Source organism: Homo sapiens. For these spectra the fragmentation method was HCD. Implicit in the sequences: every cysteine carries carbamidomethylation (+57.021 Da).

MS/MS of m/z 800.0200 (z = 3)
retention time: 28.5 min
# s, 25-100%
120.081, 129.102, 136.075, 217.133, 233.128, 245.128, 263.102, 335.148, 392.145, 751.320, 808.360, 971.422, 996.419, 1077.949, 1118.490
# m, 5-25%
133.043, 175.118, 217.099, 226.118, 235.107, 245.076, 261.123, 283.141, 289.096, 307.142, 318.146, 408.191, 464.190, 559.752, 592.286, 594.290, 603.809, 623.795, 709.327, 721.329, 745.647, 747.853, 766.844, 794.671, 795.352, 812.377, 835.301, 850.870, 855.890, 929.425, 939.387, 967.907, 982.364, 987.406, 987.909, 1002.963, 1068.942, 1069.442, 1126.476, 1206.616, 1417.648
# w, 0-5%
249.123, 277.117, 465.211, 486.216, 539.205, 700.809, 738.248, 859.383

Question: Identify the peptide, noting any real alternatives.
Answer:
* FPYGGCQGNGNKFYSEKECR 0.99

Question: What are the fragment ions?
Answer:
m/z 120.08: immonium F
m/z 133.04: immonium C(cam)
m/z 136.08: immonium Y
m/z 175.12: y1
m/z 217.13: a2
m/z 233.13: internal PY-CO
m/z 245.13: b2
m/z 261.12: internal PY
m/z 289.10: internal CQ
m/z 318.15: internal PYG
m/z 335.15: y2
m/z 408.19: b3
m/z 464.19: y3
m/z 465.21: b4
m/z 486.22: y7++
m/z 559.75: y8++
m/z 592.29: y4
m/z 623.80: y9++
m/z 700.81: y11-NH3++
m/z 709.33: y11++
m/z 721.33: y5
m/z 808.36: y6
m/z 971.42: y7
m/z 987.41: y17-NH3++
m/z 987.91: y17-NH3++ M+1
m/z 1068.94: y18-NH3++
m/z 1069.44: y18-NH3++ M+1
m/z 1118.49: y8
m/z 1417.65: y11

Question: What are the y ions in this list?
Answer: y1, y2, y3, y4, y5, y6, y7, y8, y9 and y11.

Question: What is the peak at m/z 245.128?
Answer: The ion at m/z 245.128 is b2, corresponding to the first 2 residues (FP), charge 1+.

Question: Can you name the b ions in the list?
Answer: b2, b3 and b4.

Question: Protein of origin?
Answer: Protein AMBP (AMBP, P02760), residues 315 to 334.